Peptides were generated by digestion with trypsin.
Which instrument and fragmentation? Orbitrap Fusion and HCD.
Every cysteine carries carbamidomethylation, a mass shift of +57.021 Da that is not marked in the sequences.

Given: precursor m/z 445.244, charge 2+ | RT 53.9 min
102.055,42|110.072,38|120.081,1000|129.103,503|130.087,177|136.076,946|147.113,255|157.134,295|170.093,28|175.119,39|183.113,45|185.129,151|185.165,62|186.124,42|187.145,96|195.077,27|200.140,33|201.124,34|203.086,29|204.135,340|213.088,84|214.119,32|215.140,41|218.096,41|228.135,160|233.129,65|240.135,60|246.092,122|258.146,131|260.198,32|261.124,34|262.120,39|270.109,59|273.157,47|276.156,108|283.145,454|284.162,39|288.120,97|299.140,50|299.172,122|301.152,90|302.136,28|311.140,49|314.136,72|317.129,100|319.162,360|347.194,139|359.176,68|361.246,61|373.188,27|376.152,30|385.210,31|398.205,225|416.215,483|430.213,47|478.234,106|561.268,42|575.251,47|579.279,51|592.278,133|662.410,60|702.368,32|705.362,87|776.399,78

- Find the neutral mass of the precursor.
  A neutral mass of 888.473 Da follows from (m/z − 1.00728) × 2.

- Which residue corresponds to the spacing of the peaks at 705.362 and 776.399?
  That is a gap of 71.037, so it matches alanine (A) (residue mass 71.037).

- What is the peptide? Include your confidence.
  LAINMAEK (99%)

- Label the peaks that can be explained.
  Imm-E (102.055) | y(1)-H2O+ (129.103) | y(1)-NH3+ (130.087) | y(1)+ (147.113) | a(2)+ (157.134) | b(2)+ (185.129) | y(2)-H2O+ (258.146) | y(2)+ (276.156) | internal AIN (299.172) | internal NMA (317.129) | y(3)+ (347.194) | internal INM (359.176) | internal AINM (430.213) | y(4)+ (478.234) | y(5)-NH3+ (575.251) | y(5)+ (592.278) | y(6)+ (705.362) | y(7)+ (776.399)